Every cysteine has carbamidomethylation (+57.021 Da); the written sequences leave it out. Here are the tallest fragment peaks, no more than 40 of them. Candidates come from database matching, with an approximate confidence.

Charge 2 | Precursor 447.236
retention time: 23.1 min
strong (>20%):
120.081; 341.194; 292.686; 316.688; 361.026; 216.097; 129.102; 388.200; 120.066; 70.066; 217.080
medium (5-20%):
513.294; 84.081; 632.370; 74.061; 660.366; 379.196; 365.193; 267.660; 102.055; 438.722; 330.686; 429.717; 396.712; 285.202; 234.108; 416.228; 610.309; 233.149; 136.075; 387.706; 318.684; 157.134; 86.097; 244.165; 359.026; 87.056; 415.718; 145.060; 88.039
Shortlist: {"RKPMFNT": "confident"}
Modifications: none | Chemical formula: C39H64N12O10S | Theoretical neutral mass: 892.4589 Da | Share of listed intensity explained: 49% | Protein: Enoyl-CoA hydratase (BATR1942_02560, A0ABM5LUZ2) | Location: 249-255 | Taxon: Bacillus atrophaeus | Observed mass: 892.457 Da
Ions assigned: Imm-P at 70.066 | Imm-T at 74.061 | Imm-K-NH3 at 84.081 | Imm-N at 87.056 | y1-H2O at 102.055 | y1 at 120.066 | Imm-F at 120.081 | y2-H2O at 216.097 | y2-NH3 at 217.080 | y2 at 234.108 | b2 at 285.202 | b5++ at 330.686 | b6-NH3++ at 379.196 | b6++ at 387.706 | precursor-NH3++ at 438.722 | b4 at 513.294 | a5 at 632.370 | b5 at 660.366

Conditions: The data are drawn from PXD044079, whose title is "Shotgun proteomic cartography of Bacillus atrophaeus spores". The biological source of the sample is Bacillus atrophaeus ATCC 9372. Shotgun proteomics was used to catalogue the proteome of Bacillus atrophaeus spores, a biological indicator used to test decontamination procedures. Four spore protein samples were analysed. The sample: strain: ATCC 9372; material: spores; extract: SDS-PAGE single band, trypsin digest. enzyme=trypsin. Mass spectrometer: Q Exactive HF.